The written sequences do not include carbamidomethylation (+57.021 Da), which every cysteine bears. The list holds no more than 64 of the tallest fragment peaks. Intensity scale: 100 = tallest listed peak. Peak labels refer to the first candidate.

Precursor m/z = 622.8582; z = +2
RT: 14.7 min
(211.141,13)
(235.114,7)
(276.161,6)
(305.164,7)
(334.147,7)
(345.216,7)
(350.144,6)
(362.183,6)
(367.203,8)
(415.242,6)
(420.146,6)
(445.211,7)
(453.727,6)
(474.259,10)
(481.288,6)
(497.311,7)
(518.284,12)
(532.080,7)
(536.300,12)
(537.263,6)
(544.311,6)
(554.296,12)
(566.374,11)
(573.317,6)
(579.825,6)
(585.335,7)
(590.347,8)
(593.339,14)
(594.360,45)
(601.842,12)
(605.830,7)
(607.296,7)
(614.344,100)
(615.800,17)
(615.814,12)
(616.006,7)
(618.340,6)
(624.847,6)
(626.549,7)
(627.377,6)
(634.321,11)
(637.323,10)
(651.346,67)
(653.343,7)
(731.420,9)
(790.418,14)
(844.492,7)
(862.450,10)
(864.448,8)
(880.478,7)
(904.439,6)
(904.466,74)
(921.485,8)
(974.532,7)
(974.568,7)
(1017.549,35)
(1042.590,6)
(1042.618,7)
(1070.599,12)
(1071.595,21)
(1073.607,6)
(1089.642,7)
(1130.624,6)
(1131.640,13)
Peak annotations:
614.34 precursor-NH3²⁺
904.47 y7-NH3
651.35 y5
594.36 b5
1017.55 y8-NH3
790.42 y6-NH3
211.14 b2
554.30 y4
1070.60 b9
634.32 y5-NH3
921.49 y7
235.11 internal PH
497.31 internal LINR
537.26 y4-NH3
1130.62 y9-NH3
Best match: PLINRPHLER [near certain, 99%]
PTMs: none
Molecular formula: C55H93N19O14
Theoretical neutral mass: 1243.7149 Da
Error: -10.5 ppm
Share of listed intensity explained: 51%
Backbone bonds with an ion: 5 of 9
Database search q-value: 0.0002
Measured neutral mass: 1243.702 Da
Specificity: one end was not made by the enzyme
Stretches of unproven order: P1-L2, N4-R5, H7-E9

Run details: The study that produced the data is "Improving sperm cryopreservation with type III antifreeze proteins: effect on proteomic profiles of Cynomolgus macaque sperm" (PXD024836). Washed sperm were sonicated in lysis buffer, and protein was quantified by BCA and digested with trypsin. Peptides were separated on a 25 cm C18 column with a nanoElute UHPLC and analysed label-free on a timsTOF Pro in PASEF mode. enzyme=trypsin. The mass spectrometer used for acquisition was timsTOF Pro.